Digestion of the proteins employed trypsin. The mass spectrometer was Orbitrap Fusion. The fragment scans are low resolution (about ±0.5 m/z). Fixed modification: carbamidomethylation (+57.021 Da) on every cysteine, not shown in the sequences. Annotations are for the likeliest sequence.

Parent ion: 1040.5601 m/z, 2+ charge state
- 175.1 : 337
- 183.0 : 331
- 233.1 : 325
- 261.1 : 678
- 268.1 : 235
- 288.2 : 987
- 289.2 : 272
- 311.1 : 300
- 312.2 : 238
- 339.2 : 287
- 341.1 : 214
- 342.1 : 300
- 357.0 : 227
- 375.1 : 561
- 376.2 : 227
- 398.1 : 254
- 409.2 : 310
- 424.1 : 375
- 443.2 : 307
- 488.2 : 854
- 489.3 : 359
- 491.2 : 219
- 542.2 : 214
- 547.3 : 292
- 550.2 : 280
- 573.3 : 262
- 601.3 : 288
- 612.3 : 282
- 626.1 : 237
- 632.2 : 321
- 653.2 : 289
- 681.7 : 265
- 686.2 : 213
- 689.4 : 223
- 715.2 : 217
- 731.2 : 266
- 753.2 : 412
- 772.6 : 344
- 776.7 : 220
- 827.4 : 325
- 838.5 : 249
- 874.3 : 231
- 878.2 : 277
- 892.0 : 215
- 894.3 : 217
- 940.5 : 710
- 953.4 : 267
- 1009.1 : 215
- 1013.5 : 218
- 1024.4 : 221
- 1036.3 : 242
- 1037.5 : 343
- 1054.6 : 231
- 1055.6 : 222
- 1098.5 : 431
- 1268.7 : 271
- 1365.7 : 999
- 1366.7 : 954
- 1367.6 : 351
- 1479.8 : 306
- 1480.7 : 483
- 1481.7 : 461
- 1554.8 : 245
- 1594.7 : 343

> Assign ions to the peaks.
175.1: y1
288.2: y2
1054.6: y8
1268.7: y10
1365.7: y11
1479.8: y12
261.1: b2
375.1: b3
488.2: b4
601.3: b5
715.2: b6
357.0: b3-H2O
233.1: a2
573.3: a5
489.3: b4 13C
1366.7: y11 13C

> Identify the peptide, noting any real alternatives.
M[Oxidation]LNIINPTIDLFLYDLR - 0.99

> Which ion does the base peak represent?
At m/z 1365.7: y11, corresponding to the last 11 residues (PTIDLFLYDLR), charge 1+.

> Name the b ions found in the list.
b2, b3, b4, b5 and b6.

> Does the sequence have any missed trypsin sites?
Missed cleavages: none.